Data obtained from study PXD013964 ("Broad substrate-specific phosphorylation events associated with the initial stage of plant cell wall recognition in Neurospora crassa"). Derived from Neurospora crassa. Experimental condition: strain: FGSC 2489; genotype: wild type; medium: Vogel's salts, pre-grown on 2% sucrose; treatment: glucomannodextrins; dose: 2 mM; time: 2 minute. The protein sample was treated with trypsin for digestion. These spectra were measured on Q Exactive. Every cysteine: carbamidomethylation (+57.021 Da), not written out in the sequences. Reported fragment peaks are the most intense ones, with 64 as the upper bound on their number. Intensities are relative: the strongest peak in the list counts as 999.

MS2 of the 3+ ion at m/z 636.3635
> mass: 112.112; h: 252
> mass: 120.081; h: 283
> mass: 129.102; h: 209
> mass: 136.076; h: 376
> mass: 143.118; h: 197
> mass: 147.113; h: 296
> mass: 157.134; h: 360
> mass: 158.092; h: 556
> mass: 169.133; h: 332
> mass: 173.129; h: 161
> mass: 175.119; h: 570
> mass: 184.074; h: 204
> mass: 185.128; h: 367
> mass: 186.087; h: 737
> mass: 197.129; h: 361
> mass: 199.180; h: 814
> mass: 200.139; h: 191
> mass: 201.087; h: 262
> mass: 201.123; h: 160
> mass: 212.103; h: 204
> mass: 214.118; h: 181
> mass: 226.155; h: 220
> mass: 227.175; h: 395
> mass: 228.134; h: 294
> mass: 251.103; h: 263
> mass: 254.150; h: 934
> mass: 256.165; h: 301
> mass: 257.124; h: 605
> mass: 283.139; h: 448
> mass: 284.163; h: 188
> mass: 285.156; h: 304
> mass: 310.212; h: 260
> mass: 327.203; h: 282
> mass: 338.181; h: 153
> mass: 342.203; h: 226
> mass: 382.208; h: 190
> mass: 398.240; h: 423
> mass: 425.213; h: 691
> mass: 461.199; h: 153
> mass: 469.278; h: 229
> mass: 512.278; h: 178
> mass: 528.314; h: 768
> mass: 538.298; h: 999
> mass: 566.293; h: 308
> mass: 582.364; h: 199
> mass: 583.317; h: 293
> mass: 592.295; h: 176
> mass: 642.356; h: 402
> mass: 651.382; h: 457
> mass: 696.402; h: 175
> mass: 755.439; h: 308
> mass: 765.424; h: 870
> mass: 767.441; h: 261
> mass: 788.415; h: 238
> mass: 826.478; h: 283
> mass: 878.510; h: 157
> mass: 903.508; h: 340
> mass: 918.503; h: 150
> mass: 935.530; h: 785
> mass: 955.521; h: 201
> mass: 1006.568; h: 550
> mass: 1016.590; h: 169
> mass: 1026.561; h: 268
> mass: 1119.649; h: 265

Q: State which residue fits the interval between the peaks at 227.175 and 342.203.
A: The peaks are 115.028 apart, matching aspartate (D) with residue mass 115.027.

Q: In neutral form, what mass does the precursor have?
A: Using (m/z − 1.00728) × 3, the mass is 1906.069 Da.

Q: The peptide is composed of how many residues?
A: 17 residues in total.

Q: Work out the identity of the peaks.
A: y1 175.119; y2 338.181; y3 425.213; y4 538.298; y5 651.382; y6 765.424; y7 878.510; y8 935.530; y9 1006.568; y10 1119.649; b2 227.175; b3 342.203; b5 592.295; b7 788.415; y1-NH3 158.092; y8-NH3 918.503; a2 199.180; internal GLN 285.156; internal PVL 310.212; internal GLNL 398.240; imm. Y 136.076

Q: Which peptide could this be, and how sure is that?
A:
* ILDYSPVLAGLNLLSYR, good

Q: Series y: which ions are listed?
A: y1, y2, y3, y4, y5, y6, y7, y8, y9 and y10.

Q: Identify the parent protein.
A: DUF6604 domain-containing protein (NCU17105, V5IKP8), residues 528 to 544.

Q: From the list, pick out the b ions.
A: b2, b3, b5 and b7.

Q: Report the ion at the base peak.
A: m/z 538.298: y4, the last 4 residues (LSYR), charge 1+.